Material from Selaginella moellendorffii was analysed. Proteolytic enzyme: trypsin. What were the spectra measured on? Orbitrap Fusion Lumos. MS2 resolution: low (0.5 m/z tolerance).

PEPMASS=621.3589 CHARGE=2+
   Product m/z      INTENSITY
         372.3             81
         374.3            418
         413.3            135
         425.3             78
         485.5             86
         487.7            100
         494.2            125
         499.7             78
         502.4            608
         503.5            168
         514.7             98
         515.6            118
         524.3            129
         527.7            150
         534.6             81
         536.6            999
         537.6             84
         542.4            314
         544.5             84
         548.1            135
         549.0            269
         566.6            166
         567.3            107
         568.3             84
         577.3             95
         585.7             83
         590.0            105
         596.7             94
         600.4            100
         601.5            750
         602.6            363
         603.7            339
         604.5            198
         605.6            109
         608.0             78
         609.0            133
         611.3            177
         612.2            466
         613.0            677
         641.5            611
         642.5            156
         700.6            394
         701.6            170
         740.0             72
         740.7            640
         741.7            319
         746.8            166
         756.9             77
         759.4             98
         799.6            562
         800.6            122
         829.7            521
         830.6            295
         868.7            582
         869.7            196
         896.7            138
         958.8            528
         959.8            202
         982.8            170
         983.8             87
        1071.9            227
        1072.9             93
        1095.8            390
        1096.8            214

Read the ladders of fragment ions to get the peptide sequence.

Neutral precursor mass: 1240.703 Da, from m/z 621.3589 at charge 2+.

y series, read from the C-terminus, beginning at water plus a proton (19.018):
y 374.3: +355.3 = a gap of unknown composition
y 502.4: +128.1 = K/Q
y 601.5: +99.1 = V
y 700.6: +99.1 = V
y 829.7: +129.1 = E
y 958.8: +129.1 = E
y 1071.9: +113.1 = L/I
Last y ion to whole peptide (MH+): 169.8 = possibly A + V, or G + L/I (order not shown)

With a proton (1.007) as the starting point, the b ladder from the N-terminus reads:
b 413.3: +412.3 = a gap of unknown composition
b 542.4: +129.1 = E
b 641.5: +99.1 = V
b 740.7: +99.2 = V
b 868.7: +128.0 = K/Q
b 982.8: +114.1 = N
b 1095.8: +113.0 = L/I
(MH+ - H2O) less the final b ion: 127.9 = K/Q

These steps get as far as <169.8>LEEVV(K/Q)NL(K/Q), leaving the gaps open. L = Leu or Ile.

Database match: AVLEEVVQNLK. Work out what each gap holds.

AV weighs 170.106, for the gap of 169.8.
Peptide mass: 1240.703 Da (calculated).

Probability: 0.99
Peak assignments: y3 (374.3), b4 (413.3), y4-NH3 (485.5), y4 (502.4), y4 M+1 (503.5), b5-H2O (524.3), y9++ (536.6), b5 (542.4), y5 (601.5), y5 M+1 (602.6), prec-H2O++ (612.2), b6 (641.5), b6 M+1 (642.5), y6 (700.6), y6 M+1 (701.6), b7 (740.7), b7 M+1 (741.7), y7 (829.7), y7 M+1 (830.6), b8 (868.7), b8 M+1 (869.7), y8 (958.8), y8 M+1 (959.8), b9 (982.8), b9 M+1 (983.8), y9 (1071.9), y9 M+1 (1072.9), b10 (1095.8), b10 M+1 (1096.8)